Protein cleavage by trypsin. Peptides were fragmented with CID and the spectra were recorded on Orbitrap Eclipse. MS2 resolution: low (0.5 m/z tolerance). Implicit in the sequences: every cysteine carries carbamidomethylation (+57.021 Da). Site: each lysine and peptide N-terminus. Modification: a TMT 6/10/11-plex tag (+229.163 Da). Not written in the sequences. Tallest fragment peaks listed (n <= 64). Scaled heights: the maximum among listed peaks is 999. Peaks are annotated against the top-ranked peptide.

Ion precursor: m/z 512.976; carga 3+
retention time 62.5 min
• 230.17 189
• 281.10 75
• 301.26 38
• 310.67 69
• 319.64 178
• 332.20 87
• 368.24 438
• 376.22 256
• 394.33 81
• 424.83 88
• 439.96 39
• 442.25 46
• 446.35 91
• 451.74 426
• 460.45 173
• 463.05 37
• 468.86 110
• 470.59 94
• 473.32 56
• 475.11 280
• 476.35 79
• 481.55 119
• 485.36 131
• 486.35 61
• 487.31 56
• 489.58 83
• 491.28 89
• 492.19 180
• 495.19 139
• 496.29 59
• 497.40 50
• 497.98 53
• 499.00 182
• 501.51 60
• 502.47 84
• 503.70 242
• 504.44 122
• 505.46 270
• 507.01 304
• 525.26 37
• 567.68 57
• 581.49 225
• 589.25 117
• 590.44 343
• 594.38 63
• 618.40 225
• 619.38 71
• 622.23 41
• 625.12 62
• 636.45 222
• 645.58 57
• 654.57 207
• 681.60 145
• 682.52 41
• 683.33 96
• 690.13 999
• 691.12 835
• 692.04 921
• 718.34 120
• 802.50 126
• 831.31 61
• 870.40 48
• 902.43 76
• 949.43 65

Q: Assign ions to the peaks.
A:
376.22	y1
505.46	y2
618.40	y3
802.50	y5
301.26	b1
310.67	b3^2+
368.24	b4^2+
424.83	b5^2+
460.45	b6^2+
581.49	b8^2+
446.35	b2-H2O
902.43	b6-NH3
451.74	b6-H2O^2+ or b6-NH3^2+
507.01	p-H2O^3+
619.38	y3 M+1

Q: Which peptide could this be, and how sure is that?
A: AYRDLALEK
Estimated probability: 99%

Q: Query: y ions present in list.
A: y1, y2, y3 and y5.